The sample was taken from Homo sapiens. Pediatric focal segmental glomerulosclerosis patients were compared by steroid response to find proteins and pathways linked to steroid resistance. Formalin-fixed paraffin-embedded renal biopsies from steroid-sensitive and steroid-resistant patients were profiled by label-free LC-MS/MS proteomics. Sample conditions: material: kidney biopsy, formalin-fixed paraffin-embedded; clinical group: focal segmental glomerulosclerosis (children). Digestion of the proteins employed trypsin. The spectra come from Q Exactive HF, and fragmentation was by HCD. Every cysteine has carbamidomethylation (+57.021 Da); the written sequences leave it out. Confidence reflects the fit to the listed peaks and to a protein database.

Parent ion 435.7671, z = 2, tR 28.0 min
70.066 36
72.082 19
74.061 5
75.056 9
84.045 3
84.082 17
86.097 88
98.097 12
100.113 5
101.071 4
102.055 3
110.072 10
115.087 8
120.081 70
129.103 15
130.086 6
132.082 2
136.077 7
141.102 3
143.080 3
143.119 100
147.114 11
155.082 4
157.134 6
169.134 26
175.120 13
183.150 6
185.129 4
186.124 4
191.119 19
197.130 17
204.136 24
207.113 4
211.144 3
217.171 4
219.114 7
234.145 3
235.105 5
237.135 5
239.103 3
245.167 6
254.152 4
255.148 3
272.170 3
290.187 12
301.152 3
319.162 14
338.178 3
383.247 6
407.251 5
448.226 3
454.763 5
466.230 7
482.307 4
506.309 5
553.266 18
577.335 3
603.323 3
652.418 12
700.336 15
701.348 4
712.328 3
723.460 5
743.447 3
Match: FAGLVHVK 0.65
Peak identities:
70.066 36 ?
72.082 19 Imm-V
74.061 5 ?
75.056 9 ?
84.045 3 ?
84.082 17 Imm-K-17
86.097 88 Imm-L/I
98.097 12 ?
100.113 5 ?
101.071 4 ?
102.055 3 ?
110.072 10 Imm-H
115.087 8 ?
120.081 70 Imm-F
129.103 15 y1-18
130.086 6 y1-17
132.082 2 ?
136.077 7 ?
141.102 3 ?
143.080 3 ?
143.119 100 ?
147.114 11 y1
155.082 4 ?
157.134 6 ?
169.134 26 ?
175.120 13 ?
183.150 6 ?
185.129 4 ?
186.124 4 ?
191.119 19 a2
197.130 17 ?
204.136 24 ?
207.113 4 ?
211.144 3 ?
217.171 4 ?
219.114 7 b2
234.145 3 ?
235.105 5 ?
237.135 5 ?
239.103 3 ?
245.167 6 ?
254.152 4 ?
255.148 3 ?
272.170 3 ?
290.187 12 ?
301.152 3 ?
319.162 14 ?
338.178 3 ?
383.247 6 y3
407.251 5 ?
448.226 3 ?
454.763 5 ?
466.230 7 ?
482.307 4 y4
506.309 5 ?
553.266 18 ?
577.335 3 ?
603.323 3 ?
652.418 12 y6
700.336 15 ?
701.348 4 ?
712.328 3 ?
723.460 5 y7
743.447 3 ?